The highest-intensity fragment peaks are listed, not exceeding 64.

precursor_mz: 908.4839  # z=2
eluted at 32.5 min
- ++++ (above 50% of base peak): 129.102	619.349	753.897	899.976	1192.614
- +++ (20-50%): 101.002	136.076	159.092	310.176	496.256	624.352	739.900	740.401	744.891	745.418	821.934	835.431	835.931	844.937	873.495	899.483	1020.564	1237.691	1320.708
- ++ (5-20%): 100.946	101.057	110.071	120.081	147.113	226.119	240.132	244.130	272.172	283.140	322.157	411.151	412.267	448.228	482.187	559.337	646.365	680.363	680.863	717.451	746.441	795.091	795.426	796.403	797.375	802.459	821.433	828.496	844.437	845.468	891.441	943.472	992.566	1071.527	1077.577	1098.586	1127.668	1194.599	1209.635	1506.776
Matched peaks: 120.081 F immonium, 129.102 y(1)-18, 136.076 Y immonium, 147.113 y(1), 159.092 W immonium, 244.130 int(DK), 310.176 y(2), 412.267 b(4), 496.256 y(3), 559.337 b(5), 624.352 y(4), 646.365 b(6), 744.891 b(14)-18^2+, 753.897 b(14)^2+, 796.403 y(6), 802.459 b(8), 821.433 y(15)-18^2+, 821.934 y(15)-18^2+ iso1, 835.431 b(15)^2+, 835.931 b(15)^2+ iso1, 873.495 b(9), 899.483 parent-18^2+, 899.976 parent-17^2+, 943.472 y(7), 992.566 a(10), 1020.564 b(10), 1071.527 y(9), 1077.577 b(11), 1192.614 b(12), 1320.708 b(13), 1506.776 b(14)
Sequence: RAAIFSVGAFGDKWYK
Conf.: 0.99
Modified residues: none
Chemical formula: C87H126N22O21
Calculated mass: 1814.9468 Da
Error: +3.6 ppm
Intensity explained: 62%
Bonds covered: 12 of 15
Species: Akkermansia muciniphila
Measured neutral mass: 1814.953 Da
Residues the ladder does not order: R1-I4

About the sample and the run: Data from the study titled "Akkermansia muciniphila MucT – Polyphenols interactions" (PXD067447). Sampled organism(s): Akkermansia muciniphila ATCC BAA-835. Sample details: strain: MucT (ATCC BAA-835); material: cells; medium: basal medium; treatment: vehicle control; time: 21 h. Protease for the digest: trypsin. Spectra were recorded on Orbitrap Exploris 480 using HCD fragmentation.